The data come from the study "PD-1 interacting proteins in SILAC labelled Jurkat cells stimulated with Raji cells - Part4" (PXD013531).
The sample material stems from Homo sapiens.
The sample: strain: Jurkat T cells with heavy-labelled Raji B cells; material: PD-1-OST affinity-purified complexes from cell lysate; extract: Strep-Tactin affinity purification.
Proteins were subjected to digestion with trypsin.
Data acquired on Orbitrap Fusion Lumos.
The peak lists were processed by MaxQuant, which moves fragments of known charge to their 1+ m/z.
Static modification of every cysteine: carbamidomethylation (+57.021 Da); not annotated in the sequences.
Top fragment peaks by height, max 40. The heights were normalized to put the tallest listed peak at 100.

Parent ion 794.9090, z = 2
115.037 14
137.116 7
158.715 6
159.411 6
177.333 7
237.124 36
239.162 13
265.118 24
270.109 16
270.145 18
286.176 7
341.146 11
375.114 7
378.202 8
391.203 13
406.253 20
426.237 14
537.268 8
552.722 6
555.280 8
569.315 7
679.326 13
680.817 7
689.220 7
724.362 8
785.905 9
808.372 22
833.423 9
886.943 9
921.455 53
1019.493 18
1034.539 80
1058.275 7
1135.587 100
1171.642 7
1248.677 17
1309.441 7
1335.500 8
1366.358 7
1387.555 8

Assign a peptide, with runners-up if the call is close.
GPDALTLLEYTETR(+10), 0.99

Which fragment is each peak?
y9: 1135.587
y8: 1034.539
y7: 921.455
internal YT-CO: 237.124
internal YT: 265.118
y6: 808.372
y10: 1248.677
b3: 270.109
y5: 679.326
b4: 341.146
p-H2O(2+): 785.905
b6-H2O: 537.268
b6: 555.280
y2: 286.176

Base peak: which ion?
The ion at m/z 1135.587 is y9, corresponding to the last 9 residues (TLLEYTETR), charge 1+.

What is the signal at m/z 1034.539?
Assignment for m/z 1034.539: y8, i.e. the last 8 residues (LLEYTETR), charge 1+.

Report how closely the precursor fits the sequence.
The calculated m/z comes out at 794.9083, for an error of +0.9 ppm.

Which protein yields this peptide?
CDK5 regulatory subunit-associated protein 3 (CDK5RAP3, Q96JB5), residues 337 to 350.